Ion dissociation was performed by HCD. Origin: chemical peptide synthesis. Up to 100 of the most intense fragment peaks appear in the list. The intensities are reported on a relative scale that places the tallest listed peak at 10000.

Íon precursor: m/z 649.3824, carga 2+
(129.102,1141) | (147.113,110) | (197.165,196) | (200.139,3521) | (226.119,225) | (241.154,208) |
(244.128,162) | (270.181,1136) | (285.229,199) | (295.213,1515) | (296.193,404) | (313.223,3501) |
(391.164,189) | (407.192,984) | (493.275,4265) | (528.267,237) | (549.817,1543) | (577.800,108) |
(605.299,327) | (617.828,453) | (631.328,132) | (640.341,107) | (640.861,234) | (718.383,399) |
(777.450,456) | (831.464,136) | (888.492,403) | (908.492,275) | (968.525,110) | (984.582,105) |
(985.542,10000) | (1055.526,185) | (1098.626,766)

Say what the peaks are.
605.299 y5; 718.383 y6 +L; 831.464 y7 +L; 888.492 y8 +G; 985.542 y9 +P; 493.275 y9^2; 1098.626 y10 +I; 549.817 y10^2; 200.139 b2 +AK; 313.223 b3 +I; 295.213 b3-H2O; 285.229 a3

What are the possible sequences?
AKIPGLLNQTSR (confidence 99%)